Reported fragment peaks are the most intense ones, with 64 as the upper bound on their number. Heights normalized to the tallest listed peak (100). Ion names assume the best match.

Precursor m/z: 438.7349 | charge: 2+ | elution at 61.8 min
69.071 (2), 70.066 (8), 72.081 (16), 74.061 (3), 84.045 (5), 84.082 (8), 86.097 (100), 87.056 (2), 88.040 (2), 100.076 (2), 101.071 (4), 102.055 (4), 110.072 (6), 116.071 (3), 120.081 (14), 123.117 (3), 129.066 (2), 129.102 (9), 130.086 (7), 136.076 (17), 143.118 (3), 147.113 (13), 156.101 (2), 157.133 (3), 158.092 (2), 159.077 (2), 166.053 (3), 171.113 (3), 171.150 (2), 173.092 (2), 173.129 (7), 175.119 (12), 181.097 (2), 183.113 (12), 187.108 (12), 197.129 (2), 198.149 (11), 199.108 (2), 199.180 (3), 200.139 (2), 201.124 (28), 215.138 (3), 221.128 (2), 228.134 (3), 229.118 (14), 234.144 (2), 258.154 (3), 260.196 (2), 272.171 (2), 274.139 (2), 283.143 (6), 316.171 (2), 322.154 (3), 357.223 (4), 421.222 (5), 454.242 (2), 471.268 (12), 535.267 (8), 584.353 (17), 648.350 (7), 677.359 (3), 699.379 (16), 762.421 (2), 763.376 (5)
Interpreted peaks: y1 +R = 175.119, y2 +M(ox) = 322.154, y3 +V = 421.222, y4 +N = 535.267, y5 +L = 648.350, y6 +D = 763.376, b2 +LD = 229.118, y1-NH3 = 158.092, y2-CH4SO = 258.154, y3-CH4SO = 357.223, y4-CH4SO = 471.268, y5-CH4SO = 584.353, y6-CH4SO = 699.379, a2 = 201.124, int. LN-CO = 200.139, int. LN = 228.134, Imm-V = 72.081, Imm-L/I = 86.097, Imm-N = 87.056, Imm-D = 88.040
Rank 1: LDLNVM(ox)R [near certain]
PTMs: oxidation on M6 | Formula: C36H65N11O12S | Intensity explained: 55% | Backbone bonds with an ion: 6 of 6 | Protein: DUF148 domain-containing protein (CELE_Y47G6A.15, Q65XX4)

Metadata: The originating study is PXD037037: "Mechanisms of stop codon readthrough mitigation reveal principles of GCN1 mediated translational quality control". Species listed for the study: Caenorhabditis elegans and Homo sapiens. Digest: trypsin. Instrument: Q Exactive HF (fragmentation by HCD).